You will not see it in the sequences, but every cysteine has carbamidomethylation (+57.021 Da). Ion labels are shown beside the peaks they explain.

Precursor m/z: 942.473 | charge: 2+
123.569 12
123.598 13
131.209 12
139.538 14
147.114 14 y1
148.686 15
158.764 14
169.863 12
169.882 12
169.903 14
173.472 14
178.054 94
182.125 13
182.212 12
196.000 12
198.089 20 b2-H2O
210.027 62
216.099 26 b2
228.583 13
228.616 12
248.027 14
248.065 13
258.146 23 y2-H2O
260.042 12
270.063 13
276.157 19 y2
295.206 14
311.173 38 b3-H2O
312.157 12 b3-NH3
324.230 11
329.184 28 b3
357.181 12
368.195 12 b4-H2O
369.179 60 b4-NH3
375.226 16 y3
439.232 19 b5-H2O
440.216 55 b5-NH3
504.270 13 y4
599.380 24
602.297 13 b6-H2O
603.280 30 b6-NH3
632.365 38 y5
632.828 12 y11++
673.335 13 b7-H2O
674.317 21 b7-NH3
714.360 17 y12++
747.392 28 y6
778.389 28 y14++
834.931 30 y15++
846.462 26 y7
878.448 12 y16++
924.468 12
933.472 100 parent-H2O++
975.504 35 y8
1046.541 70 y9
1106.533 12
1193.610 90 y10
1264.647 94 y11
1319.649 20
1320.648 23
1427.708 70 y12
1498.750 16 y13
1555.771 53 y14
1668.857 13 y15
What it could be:
* QSIGAYAFAEVDKEVEK, probability 0.99
Modified residues: none
Calculated mass: 1882.9313 Da
Source protein: LL-diaminopimelate aminotransferase (dapC, Q1Q3U7)
Residues: 10-26
Measured neutral mass: 1882.931 Da
Specificity: one end was not made by the enzyme
Stretches of unproven order: none

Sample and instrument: Sample origin: Candidatus Kuenenia stuttgartensis. Experimental condition: run type: fraction series; strain: CSTR1; material: cell extract; extract: size exclusion fraction F17 (0.5 mL); fraction: F17. The proteins underwent trypsin digestion. Instrument and fragmentation method: Orbitrap Fusion, HCD.